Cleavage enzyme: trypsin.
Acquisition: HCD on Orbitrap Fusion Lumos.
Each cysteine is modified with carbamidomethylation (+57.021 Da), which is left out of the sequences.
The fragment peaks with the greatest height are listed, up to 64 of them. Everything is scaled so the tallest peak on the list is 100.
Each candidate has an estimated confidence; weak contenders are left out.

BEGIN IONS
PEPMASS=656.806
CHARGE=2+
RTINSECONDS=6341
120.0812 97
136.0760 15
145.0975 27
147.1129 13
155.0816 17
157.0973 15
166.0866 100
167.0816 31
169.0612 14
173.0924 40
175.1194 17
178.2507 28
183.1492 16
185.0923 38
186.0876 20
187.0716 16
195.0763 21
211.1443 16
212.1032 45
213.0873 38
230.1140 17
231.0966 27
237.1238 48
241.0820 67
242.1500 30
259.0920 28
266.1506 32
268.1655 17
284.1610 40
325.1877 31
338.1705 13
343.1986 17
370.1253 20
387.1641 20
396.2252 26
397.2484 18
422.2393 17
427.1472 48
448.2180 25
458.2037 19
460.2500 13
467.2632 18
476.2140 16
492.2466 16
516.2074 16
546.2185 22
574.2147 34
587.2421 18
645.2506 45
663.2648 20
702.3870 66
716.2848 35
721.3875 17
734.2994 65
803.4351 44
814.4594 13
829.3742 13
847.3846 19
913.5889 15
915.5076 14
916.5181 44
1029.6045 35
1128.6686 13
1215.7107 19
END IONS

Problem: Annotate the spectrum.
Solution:
m/z 166.09: y1
m/z 120.08: imm F
m/z 241.08: b2-H2O
m/z 734.30: b7
m/z 237.12: y2
m/z 427.15: b4-H2O
m/z 645.25: b6-H2O
m/z 716.28: b7-H2O
m/z 574.21: b5-H2O
m/z 325.19: internal-LQT-H2O
m/z 259.09: b2
m/z 231.10: a2
m/z 448.22: y4-H2O
m/z 370.13: b3-H2O
m/z 663.26: b6
m/z 847.38: b8
m/z 343.20: internal-LQT
m/z 721.39: y7
m/z 338.17: y3
m/z 829.37: b8-H2O

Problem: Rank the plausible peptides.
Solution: EEEGFAALQTAF (firm)

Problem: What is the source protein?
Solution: Glycine--tRNA ligase beta subunit (glyS, Q2RKV5), residues 578 to 589 (other genes whose proteins hold it: 1).